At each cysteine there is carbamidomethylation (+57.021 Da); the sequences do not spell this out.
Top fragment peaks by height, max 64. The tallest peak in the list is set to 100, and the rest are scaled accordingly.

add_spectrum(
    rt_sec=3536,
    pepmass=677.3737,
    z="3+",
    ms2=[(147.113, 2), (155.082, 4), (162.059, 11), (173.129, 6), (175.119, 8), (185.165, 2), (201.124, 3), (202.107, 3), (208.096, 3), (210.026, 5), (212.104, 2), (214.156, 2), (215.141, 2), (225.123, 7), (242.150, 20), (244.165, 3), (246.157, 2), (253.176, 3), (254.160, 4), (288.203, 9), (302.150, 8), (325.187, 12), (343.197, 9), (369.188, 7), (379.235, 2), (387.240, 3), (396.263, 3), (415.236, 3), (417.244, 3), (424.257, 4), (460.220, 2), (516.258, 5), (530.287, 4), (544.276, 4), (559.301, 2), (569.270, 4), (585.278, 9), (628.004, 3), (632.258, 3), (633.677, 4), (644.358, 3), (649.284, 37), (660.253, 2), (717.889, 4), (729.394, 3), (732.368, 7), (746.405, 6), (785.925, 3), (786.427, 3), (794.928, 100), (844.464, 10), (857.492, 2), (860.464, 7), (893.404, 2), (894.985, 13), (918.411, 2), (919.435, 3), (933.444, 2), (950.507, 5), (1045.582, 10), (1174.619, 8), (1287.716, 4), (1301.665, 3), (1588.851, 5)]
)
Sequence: LQTVPGFIEGKKWEEIR
Estimated confidence: 0.99
Modified residues: none | Chemical formula: C94H148N24O26 | Calculated mass: 2029.0997 Da | Explained intensity: 65% | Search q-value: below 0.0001 | Protein's organism: Ectocarpus siliculosus | Stretches of unproven order: L1-Q2, G10-K11, W13-E14
Assigned peaks:
y1 +R 175.119
y2 +I 288.203
y3 +E 417.244
y5 +WE 732.368
y6 +K 860.464
y8 +GK 1045.582
y9 +E 1174.619
y10 +I 1287.716
y10(2+) 644.358
y11(2+) +F 717.889
y12(2+) +G 746.405
y13 +P 1588.851
y13(2+) 794.928
y14(2+) +V 844.464
y15(2+) +T 894.985
b2 +LQ 242.150
b3 +T 343.197
y13-H2O(2+) 785.925
y16-NH3(2+) 950.507
b2-NH3 225.123
b3-H2O 325.187
b4-H2O 424.257
a2 214.156
internal-PG 155.082
internal-TV-CO 173.129
internal-TV 201.124
internal-PGF 302.150
internal-PGFI 415.236
internal-PGFIE 544.276
y13-H2O(2+) 13C 786.427

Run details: The sample originates from Ectocarpus siliculosus. Experimental condition: strain: Ec32; material: histones from isolated nuclei; extract: acid-extracted histones, SDS-PAGE gel band, protease digest. Protease: trypsin. MS/MS on Q Exactive HF-X, fragmentation by HCD.